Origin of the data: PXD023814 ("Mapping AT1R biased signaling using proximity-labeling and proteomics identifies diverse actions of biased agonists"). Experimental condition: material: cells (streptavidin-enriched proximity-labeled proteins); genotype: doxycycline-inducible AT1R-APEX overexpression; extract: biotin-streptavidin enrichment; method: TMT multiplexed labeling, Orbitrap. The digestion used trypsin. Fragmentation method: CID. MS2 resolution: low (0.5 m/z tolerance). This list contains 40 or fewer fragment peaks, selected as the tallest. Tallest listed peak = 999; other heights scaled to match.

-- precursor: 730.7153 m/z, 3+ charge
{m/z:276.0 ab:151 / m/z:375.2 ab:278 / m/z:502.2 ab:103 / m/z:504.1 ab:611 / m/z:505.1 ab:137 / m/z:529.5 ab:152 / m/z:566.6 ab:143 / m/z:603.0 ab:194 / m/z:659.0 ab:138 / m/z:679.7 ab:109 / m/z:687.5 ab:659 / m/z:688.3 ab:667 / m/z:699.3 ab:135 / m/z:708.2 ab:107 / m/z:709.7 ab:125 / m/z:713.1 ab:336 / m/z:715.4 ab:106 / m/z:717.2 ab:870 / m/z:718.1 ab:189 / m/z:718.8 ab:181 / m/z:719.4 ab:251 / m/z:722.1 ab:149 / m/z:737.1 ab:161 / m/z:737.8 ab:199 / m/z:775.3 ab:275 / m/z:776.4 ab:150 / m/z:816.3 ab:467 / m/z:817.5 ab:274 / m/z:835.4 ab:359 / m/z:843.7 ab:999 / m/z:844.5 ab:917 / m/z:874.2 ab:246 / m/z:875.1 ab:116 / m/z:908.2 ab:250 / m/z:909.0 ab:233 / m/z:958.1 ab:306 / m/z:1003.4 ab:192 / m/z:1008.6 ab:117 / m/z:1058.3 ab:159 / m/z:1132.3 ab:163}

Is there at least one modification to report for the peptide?
Yes, it carries a TMT 6/10/11-plex tag on the N-terminus and oxidation on M5.

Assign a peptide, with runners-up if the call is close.
(tmt)-VLEGM(ox)VEENQVNVEVTR 99%

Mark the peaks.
{"276.0": "y2+", "375.2": "y3+", "504.1": "y4+", "603.0": "y5+", "717.2": "y6+", "816.3": "y7+", "1058.3": "y9+", "529.5": "y9++", "659.0": "y11++", "708.2": "y12++", "775.3": "b5+", "874.2": "b6+", "1003.4": "b7+", "1132.3": "b8+", "566.6": "b8++", "688.3": "b10++", "737.8": "b11++", "843.7": "b13++", "908.2": "b14++", "958.1": "b15++", "1008.6": "b16++", "699.3": "y6-H2O+ or y12-H2O++", "505.1": "y4+ iso1", "718.1": "y6+ iso1", "776.4": "b5+ iso1"}

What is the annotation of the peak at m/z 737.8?
m/z 737.8 is identified as b11++, representing the first 11 residues (VLEGMVEENQV), charge 2+.